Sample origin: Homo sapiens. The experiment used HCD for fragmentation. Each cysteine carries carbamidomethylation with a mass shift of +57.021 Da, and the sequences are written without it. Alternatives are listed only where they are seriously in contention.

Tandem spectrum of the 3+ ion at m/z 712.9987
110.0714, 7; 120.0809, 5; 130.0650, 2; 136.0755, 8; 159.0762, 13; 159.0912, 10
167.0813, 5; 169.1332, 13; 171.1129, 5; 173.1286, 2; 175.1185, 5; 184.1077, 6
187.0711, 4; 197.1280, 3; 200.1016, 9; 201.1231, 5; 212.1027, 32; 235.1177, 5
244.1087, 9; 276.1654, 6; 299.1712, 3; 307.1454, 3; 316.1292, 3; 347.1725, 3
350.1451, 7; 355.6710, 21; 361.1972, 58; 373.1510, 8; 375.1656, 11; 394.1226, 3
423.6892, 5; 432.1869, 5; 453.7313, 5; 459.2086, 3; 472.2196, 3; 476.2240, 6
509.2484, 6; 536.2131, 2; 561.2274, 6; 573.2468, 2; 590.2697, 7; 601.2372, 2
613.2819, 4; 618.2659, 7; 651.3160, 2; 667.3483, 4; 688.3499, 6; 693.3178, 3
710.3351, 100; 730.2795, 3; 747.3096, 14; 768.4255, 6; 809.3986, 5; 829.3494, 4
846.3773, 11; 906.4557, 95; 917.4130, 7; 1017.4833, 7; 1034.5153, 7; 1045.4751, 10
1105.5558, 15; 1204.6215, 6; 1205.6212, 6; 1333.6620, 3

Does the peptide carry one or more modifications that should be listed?
None.

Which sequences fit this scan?
DAPNYGWEVAQPVPHDWR (confidence 99%)

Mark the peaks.
imm H at 110.0714 | imm Y at 136.0755 | a2 at 159.0762 | imm W at 159.0912 | int(PV-CO) at 169.1332 | int(VA) at 171.1129 | y1 at 175.1185 | int(PN-CO) at 184.1077 | b2 at 187.0711 | int(PV) at 197.1280 | int(AQ) at 200.1016 | int(PN) at 212.1027 | int(PH) at 235.1177 | int(GW) at 244.1087 | int(VAQ) at 299.1712 | y4++ at 307.1454 | int(WE) at 316.1292 | int(PHD) at 350.1451 | y5++ at 355.6710 | y2 at 361.1972 | int(GWE) at 373.1510 | int(PNY) at 375.1656 | int(PNYG) at 432.1869 | y7++ at 453.7313 | int(GWEV) at 472.2196 | y3 at 476.2240 | y8-NH3++ at 509.2484 | int(YGWE) at 536.2131 | b5 at 561.2274 | y4 at 613.2819 | int(PNYGW) at 618.2659 | y5 at 710.3351 | int(PNYGWE) at 747.3096 | y6 at 809.3986 | y7 at 906.4557 | y8-NH3 at 1017.4833 | y8 at 1034.5153 | y9 at 1105.5558 | y10 at 1204.6215 | y10 13C at 1205.6212 | y11 at 1333.6620